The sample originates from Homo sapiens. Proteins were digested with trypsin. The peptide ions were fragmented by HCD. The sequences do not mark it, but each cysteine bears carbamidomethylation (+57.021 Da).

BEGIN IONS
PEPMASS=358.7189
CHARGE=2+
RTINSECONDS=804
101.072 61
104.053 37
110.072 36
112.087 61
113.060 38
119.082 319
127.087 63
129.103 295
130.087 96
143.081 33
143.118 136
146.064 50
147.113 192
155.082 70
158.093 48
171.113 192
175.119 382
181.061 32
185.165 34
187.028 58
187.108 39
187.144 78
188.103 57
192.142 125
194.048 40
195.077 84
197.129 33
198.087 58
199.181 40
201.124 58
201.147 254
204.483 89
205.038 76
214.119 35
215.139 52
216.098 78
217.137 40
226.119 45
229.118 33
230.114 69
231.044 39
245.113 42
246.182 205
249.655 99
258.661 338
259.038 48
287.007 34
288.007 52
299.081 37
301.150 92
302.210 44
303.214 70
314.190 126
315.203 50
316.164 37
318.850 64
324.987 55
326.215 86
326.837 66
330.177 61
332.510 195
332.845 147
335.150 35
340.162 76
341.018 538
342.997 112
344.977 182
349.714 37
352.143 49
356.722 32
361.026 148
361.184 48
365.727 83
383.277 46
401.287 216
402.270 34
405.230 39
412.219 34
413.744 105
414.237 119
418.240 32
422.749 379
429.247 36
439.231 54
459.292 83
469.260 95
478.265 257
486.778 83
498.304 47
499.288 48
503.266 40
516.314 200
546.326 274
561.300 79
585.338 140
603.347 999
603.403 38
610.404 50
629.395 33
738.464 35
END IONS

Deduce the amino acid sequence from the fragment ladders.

Precursor neutral mass is 715.423 Da (m/z 358.7189, charge state 2+).

y ladder (C-terminus first), start = water + proton (19.018):
y1 147.113: +128.095 = K
y2 246.182: +99.069 = V
y? 402.270: +156.088 = perhaps R, or G + V (order unknown)
y? 459.292: +57.022 = G
y? 546.326: +87.034 = S
y? 603.347: +57.021 = G
Delta (MH+ - last y): 113.08 = L/I

Reading, N- to C-terminus: LGSG[156.088]VK (unresolved stretches are given as masses). Mass does not tell L from I, so L stands for either.

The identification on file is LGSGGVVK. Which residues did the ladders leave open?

Gap 156.088 -> GV (156.090)
Whole peptide: calculated 715.423 Da, measured 715.423.

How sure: 99%
Fragment ions: {"129.103": "y1-18", "130.087": "y1-17", "143.118": "a2", "147.113": "y1", "171.113": "b2", "214.119": "internal-GGV", "246.182": "y2", "301.150": "internal-SGGV", "349.714": "p-18^2", "402.270": "y4", "459.292": "y5", "546.326": "y6", "585.338": "y7-18", "603.347": "y7"}